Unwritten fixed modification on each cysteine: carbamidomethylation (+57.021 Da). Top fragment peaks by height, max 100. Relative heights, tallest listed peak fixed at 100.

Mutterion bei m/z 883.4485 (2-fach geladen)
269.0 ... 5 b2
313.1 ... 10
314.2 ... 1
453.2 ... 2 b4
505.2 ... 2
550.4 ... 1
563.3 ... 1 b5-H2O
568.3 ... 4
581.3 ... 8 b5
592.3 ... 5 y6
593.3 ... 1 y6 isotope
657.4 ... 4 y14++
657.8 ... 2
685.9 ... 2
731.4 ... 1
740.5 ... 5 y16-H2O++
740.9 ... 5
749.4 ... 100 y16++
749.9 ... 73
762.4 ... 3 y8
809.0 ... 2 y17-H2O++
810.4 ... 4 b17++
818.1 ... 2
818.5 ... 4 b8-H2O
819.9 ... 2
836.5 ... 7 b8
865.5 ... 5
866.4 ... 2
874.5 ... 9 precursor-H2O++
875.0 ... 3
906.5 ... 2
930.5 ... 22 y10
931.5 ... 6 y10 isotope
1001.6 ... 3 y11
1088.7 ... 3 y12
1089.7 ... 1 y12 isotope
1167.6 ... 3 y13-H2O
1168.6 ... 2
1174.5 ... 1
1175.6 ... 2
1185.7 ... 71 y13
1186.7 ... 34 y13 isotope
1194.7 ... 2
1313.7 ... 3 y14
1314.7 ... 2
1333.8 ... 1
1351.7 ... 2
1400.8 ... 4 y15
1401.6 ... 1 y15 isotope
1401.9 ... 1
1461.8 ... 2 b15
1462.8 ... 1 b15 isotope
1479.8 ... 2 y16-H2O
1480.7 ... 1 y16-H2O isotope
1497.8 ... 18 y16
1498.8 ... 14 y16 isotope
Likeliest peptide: MHPSKPSAPAGISAESAK 99%
Formula: C75H124N22O25S
Monoisotopic mass: 1764.8829 Da
Intensity explained: 73%
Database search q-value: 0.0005

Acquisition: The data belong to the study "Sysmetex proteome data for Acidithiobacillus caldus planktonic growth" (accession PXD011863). The material is from Acidithiobacillus caldus. The sample: material: planktonic cells. Cleavage enzyme: trypsin. The instrument was LTQ Orbitrap Elite. Fragment m/z values are accurate only to about 0.5.